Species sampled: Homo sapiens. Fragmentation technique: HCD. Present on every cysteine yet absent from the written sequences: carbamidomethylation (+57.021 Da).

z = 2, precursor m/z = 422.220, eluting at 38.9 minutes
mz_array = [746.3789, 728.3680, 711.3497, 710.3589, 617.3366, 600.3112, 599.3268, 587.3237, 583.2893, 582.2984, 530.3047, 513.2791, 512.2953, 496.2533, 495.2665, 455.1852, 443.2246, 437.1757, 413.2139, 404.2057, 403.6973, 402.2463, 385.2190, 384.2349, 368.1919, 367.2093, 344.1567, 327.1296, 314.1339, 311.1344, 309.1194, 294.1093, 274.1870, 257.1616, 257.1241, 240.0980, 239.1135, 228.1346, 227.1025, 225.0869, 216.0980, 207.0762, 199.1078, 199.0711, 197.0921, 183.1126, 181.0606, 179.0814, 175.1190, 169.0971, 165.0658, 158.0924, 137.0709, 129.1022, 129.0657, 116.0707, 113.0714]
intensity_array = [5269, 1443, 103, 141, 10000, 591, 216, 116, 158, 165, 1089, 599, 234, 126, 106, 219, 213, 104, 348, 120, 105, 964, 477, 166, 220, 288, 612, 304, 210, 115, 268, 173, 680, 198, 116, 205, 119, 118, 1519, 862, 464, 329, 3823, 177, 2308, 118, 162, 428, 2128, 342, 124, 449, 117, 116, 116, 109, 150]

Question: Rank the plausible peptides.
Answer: PESQQVR
Probability correct: 99%

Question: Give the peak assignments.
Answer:
617.34: y5
746.38: y6
199.11: a2
175.12: y1
227.10: b2
728.37: y6-H2O
530.30: y4
402.25: y3
274.19: y2
344.16: int(SQQ)
513.28: y4-NH3
600.31: y5-NH3
385.22: y3-NH3
216.10: int(SQ)
158.09: y1-NH3
413.21: parent-H2O++
512.30: y4-H2O
599.33: y5-H2O
443.22: int(SQQV)
314.13: b3
257.16: y2-NH3
384.23: y3-H2O
228.13: int(QV)
257.12: int(QQ)

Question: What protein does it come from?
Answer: ADP-ribosylation factor-binding protein GGA1 (GGA1, Q9UJY5), residues 437 to 443.

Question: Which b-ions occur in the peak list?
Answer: b2 and b3.

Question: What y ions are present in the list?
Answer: y1, y2, y3, y4, y5 and y6.

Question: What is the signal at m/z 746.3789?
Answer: Identity of m/z 746.3789: y6 - the last 6 residues (ESQQVR), charge 1+.